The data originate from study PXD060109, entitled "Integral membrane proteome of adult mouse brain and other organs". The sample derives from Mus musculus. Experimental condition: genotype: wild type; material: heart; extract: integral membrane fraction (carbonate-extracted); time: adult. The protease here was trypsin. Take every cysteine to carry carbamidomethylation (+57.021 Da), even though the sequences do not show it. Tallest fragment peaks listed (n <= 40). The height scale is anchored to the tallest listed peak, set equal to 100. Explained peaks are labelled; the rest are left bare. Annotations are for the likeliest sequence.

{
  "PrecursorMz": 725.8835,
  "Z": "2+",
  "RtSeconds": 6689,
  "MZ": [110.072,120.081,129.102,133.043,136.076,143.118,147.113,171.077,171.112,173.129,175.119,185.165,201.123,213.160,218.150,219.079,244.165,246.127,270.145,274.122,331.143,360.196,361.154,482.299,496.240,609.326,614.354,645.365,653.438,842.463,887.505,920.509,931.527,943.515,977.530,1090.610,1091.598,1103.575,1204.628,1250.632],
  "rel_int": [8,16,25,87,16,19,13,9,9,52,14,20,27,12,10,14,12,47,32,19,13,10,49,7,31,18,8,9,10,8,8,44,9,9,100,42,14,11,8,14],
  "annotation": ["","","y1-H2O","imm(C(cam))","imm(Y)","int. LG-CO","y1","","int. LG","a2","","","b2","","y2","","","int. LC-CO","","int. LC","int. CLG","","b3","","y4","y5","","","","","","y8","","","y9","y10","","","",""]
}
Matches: {"SLCLGPTLIYS[Formyl]AK": "90%"}
Intensity explained: 70%
Source protein: Succinate dehydrogenase cytochrome b560 subunit, mitochondrial (Sdhc, Q9CZB0)
Location: 105-117
Taxon: Mus musculus
Stretches of unproven order: S1-L2, P6-L8, Y10-S11